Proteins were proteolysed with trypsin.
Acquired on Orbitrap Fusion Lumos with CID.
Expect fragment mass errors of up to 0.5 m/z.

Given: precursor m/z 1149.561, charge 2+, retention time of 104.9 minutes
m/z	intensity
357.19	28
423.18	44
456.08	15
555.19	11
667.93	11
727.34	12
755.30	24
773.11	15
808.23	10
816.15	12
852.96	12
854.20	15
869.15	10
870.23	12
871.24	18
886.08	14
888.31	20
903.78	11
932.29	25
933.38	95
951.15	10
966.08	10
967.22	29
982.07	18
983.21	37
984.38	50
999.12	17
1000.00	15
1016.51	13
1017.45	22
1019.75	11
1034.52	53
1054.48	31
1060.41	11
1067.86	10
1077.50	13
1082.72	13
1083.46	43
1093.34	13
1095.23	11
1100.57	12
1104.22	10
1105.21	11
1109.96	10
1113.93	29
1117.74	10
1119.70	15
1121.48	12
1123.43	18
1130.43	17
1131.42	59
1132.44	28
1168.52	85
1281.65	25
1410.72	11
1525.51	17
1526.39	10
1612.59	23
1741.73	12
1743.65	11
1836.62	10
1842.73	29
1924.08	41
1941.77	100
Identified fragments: 357.19: y3 +PIK, 456.08: y4 +V, 555.19: y5 +V, 1054.48: y9, 1168.52: y10 +N, 1281.65: y11 +I, 1410.72: y12 +E, 1741.73: y15 +ESD, 773.11: b7, 888.31: b8 +D, 1017.45: b9 +E, 1130.43: b10 +I, 1743.65: b15, 1842.73: b16 +V, 1941.77: b17 +V, 870.23: b8-H2O, 871.24: b8-NH3, 1525.51: b13-H2O, 755.30: b7-H2O or y7, 1612.59: b14-H2O or y14, 1526.39: b13-H2O iso1
Assignment: LADQEESDEINAC[+125.0477]SIVVPIK - 0.99
Mods: N-ethylmaleimide on C13; Molecular formula: C98H160N24O37S; Precursor neutral mass: 2297.107 Da; Residues whose order the peaks leave open: L1-E5, E6-S7, A12-I15, P18-K20